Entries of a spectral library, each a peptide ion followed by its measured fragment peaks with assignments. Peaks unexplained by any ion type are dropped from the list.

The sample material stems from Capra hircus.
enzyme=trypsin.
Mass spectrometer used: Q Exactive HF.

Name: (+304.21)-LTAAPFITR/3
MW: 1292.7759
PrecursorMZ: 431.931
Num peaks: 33
112.087 4 R-NH3 immonium
141.104 10 int. AP-CO
158.093 9 y1-NH3+
169.097 5 int. AP
173.091 11 int. TA
175.119 40 y1+
187.144 4 int. IT-CO
197.130 4 int. IT-H2O
215.139 7 int. IT
217.134 55 int. PF-CO
233.164 15 int. FI-CO
245.128 60 int. PF
259.140 25 y2-NH3+
261.160 8 int. FI
276.167 15 y2+
316.164 3 int. APF
317.189 20 y5++
358.211 9 int. PFI
372.228 9 y3-NH3+
389.251 42 y3+
390.303 10 a1+
418.293 63 b1+
501.331 80 b2-H2O+
519.346 35 b2+
536.319 78 y4+
562.383 10 a3+
572.367 21 b3-H2O+
590.377 30 b3+
616.348 11 y5-NH3+
633.371 100 y5+
661.418 7 b4+
704.404 13 y6+
775.450 7 y7+
Probability: 0.99